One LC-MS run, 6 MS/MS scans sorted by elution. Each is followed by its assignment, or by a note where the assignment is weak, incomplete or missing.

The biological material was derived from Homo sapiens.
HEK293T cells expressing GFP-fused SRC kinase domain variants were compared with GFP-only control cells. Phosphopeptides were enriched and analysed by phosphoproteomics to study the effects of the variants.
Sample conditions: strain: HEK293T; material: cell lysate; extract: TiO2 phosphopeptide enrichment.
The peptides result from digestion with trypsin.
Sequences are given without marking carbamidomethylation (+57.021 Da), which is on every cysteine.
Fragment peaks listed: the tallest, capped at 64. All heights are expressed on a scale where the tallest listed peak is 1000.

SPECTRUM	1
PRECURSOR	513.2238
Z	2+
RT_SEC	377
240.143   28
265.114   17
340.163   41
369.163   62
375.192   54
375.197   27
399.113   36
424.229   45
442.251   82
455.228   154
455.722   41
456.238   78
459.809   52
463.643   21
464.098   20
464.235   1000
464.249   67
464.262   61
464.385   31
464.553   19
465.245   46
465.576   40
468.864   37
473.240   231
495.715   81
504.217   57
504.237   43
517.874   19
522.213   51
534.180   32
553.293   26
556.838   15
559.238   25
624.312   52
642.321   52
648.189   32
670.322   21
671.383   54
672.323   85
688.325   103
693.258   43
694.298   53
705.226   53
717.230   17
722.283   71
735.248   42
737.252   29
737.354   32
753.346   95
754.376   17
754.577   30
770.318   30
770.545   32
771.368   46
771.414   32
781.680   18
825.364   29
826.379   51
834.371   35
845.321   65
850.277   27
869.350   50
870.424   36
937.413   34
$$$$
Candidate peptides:
  RT[+79.9663]PSEAER (prob. 95%)
  RTPS[+79.9663]EAER (prob. 5%)
Same sequence; the site is what is uncertain.
Elemental formula: C37H65N14O18P
Share of listed intensity explained: 42%
Protein: Numb-like protein (NUMBL, Q9Y6R0)
Neutral mass: 1024.433 Da
Identified fragments, taking the likeliest candidate:
375.197	y3
504.237	y4
688.325	y6
869.350	y7
522.213	b4
722.283	b6
670.322	y6-H2O
771.368	y7-H3PO4
240.143	b2-H3PO4
424.229	b4-H3PO4
624.312	b6-H3PO4
753.346	b7-H3PO4
464.235	precursor-H3PO4++
504.217	precursor-H2O++

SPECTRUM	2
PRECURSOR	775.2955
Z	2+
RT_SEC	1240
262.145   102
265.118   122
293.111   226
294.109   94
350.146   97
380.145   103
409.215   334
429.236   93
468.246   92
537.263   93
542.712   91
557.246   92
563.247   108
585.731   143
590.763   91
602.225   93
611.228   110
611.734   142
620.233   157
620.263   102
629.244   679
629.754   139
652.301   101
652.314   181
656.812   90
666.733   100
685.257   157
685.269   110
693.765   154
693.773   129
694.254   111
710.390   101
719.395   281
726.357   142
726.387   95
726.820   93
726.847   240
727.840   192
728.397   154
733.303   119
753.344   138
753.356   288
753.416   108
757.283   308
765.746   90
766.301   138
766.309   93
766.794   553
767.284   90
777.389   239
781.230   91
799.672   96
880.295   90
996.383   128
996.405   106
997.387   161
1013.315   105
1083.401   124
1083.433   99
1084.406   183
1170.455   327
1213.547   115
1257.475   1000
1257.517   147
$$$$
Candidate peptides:
  YESSSY[+79.9663]TDQFSR (prob. 99%)
Elemental formula: C63H89N16O28P
Share of listed intensity explained: 47%
Protein: Tight junction protein 1 (TJP1, Q07157)
Neutral mass: 1548.576 Da
Identified fragments:
409.215	y3
652.301	y5
753.356	y6
996.383	y7
1083.401	y8
1170.455	y9
585.731	y9++
1257.475	y10
629.244	y10++
693.765	y11++
293.111	b2
380.145	b3
1013.315	b8
620.233	y10-H2O++
685.257	y11-NH3++
265.118	a2
766.301	precursor-H2O++
766.794	precursor-NH3++
997.387	y7 isotope

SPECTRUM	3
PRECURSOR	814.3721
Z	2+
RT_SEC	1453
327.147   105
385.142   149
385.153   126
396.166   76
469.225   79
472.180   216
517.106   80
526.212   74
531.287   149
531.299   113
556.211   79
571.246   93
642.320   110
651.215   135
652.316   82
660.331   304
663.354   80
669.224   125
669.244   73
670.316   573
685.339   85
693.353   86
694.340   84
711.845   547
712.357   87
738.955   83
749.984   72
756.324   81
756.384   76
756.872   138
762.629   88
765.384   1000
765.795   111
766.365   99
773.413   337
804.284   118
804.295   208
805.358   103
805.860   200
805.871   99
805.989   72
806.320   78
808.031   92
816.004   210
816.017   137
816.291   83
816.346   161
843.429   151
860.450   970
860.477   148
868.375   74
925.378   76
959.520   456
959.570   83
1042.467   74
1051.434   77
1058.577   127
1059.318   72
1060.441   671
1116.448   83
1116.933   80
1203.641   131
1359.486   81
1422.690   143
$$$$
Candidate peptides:
  SGS[+79.9663]NGSVVSLEQQQK (prob. 75%)
  S[+79.9663]GSNGSVVSLEQQQK (prob. 10%)
  SGSNGS[+79.9663]VVSLEQQQK (prob. 10%)
Same sequence; the site is what is uncertain.
Protein: Kinesin-like protein KIF7 (KIF7, Q2M1P5)
Neutral mass: 1626.730 Da
Identified fragments, taking the likeliest candidate:
531.287	y4
660.331	y5
773.413	y6
860.450	y7
959.520	y8
1058.577	y9
669.224	b7
642.320	y5-H2O
756.384	y6-NH3
843.429	y7-NH3
693.353	y13-H3PO4++
385.142	b5-H3PO4
472.180	b6-H3PO4
571.246	b7-H3PO4
651.215	b7-H2O
670.316	b8-H3PO4
765.384	precursor-H3PO4++
805.358	precursor-H2O++
805.860	precursor-NH3++

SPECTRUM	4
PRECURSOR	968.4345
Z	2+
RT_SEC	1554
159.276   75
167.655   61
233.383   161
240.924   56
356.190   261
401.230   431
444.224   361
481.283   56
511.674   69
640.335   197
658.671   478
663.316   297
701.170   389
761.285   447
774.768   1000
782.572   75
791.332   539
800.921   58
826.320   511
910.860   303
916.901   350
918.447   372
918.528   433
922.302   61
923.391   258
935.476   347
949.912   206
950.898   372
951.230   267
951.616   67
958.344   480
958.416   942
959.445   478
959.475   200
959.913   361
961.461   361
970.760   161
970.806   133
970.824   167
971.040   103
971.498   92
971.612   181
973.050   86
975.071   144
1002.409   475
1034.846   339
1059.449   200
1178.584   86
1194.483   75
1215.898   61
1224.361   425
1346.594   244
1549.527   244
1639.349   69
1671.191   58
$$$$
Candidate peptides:
  NLQSFGTEEPAY[+79.9663]STRR (prob. 35%)
  NLQSFGTEEPAYS[+79.9663]TRR (prob. 15%)
  NLQSFGTEEPAYST[+79.9663]RR (prob. 10%)
Same sequence; the site is what is uncertain.
Neutral mass: 1934.854 Da
Identified fragments, taking the likeliest candidate:
1059.449	y8
1346.594	y11
356.190	b3
959.445	precursor-H2O++
959.913	precursor-NH3++

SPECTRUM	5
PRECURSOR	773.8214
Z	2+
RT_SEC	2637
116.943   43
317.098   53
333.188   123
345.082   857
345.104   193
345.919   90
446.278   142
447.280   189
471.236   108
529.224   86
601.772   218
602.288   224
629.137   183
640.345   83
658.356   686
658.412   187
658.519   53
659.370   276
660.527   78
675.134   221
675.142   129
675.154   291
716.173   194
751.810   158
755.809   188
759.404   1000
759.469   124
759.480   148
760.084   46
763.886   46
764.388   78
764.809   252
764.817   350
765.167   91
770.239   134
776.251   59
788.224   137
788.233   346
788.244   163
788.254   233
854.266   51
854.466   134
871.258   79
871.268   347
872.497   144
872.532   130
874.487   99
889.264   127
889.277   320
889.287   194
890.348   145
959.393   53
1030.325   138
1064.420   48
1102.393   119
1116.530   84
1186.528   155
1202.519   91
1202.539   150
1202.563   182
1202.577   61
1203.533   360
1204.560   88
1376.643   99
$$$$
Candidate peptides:
  TY[+79.9663]SY[+79.9663]LTPDLWK (prob. 99%)
Elemental formula: C67H97N13O25P2
Share of listed intensity explained: 42%
Protein: Small ribosomal subunit protein uS5 (RPS2, P15880)
Neutral mass: 1545.628 Da
Identified fragments:
333.188	y2
446.278	y3
658.356	y5
759.404	y6
872.497	y7
1202.539	y9
601.772	y9++
345.082	b2
675.142	b4
788.233	b5
889.277	b6
640.345	y5-H2O
854.466	y7-H2O
871.268	b6-H2O
764.809	precursor-H2O++

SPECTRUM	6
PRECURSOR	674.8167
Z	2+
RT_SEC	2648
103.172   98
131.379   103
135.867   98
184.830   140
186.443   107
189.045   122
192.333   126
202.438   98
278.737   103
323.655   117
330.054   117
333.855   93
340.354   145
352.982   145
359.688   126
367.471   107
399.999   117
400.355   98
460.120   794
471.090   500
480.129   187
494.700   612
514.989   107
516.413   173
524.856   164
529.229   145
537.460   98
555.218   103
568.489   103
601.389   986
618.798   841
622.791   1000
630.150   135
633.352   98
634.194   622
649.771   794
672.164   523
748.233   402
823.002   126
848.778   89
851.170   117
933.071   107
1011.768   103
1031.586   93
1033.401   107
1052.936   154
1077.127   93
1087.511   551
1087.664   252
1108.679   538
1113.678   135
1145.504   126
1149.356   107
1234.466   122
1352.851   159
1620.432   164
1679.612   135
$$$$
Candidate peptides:
  NFY[+79.9663]ENLIDLK (prob. 80%)
Neutral mass: 1347.619 Da
Identified fragments:
601.389	y5
1087.511	y8
634.194	b4
748.233	b5